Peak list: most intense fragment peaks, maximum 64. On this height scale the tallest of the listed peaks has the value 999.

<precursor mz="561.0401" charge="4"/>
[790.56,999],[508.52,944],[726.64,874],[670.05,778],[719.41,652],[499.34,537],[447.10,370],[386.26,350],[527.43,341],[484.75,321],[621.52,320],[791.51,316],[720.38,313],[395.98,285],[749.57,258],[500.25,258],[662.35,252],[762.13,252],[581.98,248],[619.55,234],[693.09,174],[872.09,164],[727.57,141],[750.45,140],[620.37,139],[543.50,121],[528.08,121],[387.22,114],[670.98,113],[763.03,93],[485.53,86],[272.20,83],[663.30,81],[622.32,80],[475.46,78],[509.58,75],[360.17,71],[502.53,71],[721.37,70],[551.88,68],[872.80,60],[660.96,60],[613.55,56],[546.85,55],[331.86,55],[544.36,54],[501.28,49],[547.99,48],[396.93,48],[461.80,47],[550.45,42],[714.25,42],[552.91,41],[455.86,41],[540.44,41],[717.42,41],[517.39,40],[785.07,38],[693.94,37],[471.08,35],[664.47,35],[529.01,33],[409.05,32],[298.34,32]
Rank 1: RADEAHFIGEDPLAGYLNPR
Probability correct: 0.99
Not ruled out: nothing close
Mods: none
Elemental formula: C99H149N29O31
Calculated mass: 2240.0974 Da
Explained intensity: 70%
Bonds covered: 8 of 19
Precursor neutral mass: 2240.131 Da
Residues whose order the peaks leave open: R1-D11, P19-R20
Fragment ions:
790.56	b15++ or y7
508.52	b14+++
726.64	b13++
670.05	b12++
719.41	y6
499.34	y4
447.10	b12+++
386.26	y3
527.43	b15+++
484.75	b13+++
621.52	b11++
720.38	y6 M+1
395.98	y7++
662.35	y5
762.13	b14++
581.98	b16+++
619.55	b17+++
872.09	b16++
387.22	y3 M+1
272.20	y2

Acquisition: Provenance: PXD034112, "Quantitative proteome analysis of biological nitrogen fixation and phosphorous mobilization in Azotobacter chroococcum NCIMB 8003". Sample details: organism: Azotobacter chroococcum; strain: NCIMB 8003; material: cells. Digestion protease: trypsin. Mass spectrometer: Orbitrap Fusion. Fragmentation method: CID. Fragment masses are of low resolution, good to about 0.5 m/z.